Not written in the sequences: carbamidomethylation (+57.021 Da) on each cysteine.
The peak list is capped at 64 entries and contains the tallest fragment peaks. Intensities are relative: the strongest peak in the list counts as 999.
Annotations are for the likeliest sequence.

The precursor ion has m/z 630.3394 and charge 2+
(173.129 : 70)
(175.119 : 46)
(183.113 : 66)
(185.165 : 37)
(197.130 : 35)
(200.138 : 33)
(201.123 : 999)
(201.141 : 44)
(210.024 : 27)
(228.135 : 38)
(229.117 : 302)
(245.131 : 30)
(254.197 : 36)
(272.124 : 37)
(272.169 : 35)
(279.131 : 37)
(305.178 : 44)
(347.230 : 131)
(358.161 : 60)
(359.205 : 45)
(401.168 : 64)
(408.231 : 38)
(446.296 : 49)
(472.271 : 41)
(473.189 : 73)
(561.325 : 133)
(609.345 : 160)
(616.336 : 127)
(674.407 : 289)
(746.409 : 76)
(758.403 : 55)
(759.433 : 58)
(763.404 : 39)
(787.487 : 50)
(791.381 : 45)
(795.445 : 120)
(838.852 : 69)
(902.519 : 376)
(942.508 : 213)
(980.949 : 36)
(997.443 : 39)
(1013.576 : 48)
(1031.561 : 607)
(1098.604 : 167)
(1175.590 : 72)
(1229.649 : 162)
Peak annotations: y3 +SLK = 347.230, y4 +V = 446.296, y5 +D = 561.325, y6 +L = 674.407, y7 +L = 787.487, y8 +D = 902.519, y9 +E = 1031.561, b2 +DL = 229.117, b3 +E = 358.161, b4 +D = 473.189, a2 = 201.123
Best hit: DLEDLLDVSLK, 99%
Modifications: none
Formula: C55H94N12O21
Calculated mass: 1258.6656 Da
Intensity explained: 57%
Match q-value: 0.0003
Species: Nematostella vectensis
Neutral mass: 1258.664 Da

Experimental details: Source organism: Nematostella vectensis. Digestion was done with trypsin. Instrument of acquisition: Q Exactive. Note that fragments of known charge are reported as if singly charged.